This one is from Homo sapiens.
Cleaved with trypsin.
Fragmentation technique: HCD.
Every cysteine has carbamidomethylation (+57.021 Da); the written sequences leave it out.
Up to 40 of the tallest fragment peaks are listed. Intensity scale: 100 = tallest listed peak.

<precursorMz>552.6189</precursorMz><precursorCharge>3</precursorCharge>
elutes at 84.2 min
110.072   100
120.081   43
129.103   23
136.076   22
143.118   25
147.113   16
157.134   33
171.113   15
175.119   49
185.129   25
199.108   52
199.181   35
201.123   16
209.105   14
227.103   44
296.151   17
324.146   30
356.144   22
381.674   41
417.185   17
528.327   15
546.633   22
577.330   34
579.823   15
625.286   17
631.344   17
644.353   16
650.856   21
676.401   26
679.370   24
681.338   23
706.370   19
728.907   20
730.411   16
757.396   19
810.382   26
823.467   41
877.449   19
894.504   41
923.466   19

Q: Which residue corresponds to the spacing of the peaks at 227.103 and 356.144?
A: Taking the difference yields 129.041, in agreement with glutamate (E), residue mass 129.043.

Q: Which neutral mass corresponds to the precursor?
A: Neutral mass: 1654.835 Da; formula: (m/z − 1.00728) × 3.

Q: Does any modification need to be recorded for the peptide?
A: None.

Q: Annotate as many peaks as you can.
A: imm H = 110.072, imm F = 120.081, y1 = 175.119, a2 = 199.108, internal-AH = 209.105, b2 = 227.103, b3 = 356.144, b7²⁺ = 381.674, y5 = 577.330, b6 = 625.286, y12²⁺ = 650.856, y6 = 676.401, y13-H2O²⁺ = 706.370, y7 = 823.467, y8 = 894.504

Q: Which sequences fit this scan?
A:
1. PEEPTAHAFVSTLTR - near certain

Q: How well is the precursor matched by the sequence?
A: The mass error is +2.0 ppm, as the calculated m/z is 552.6178.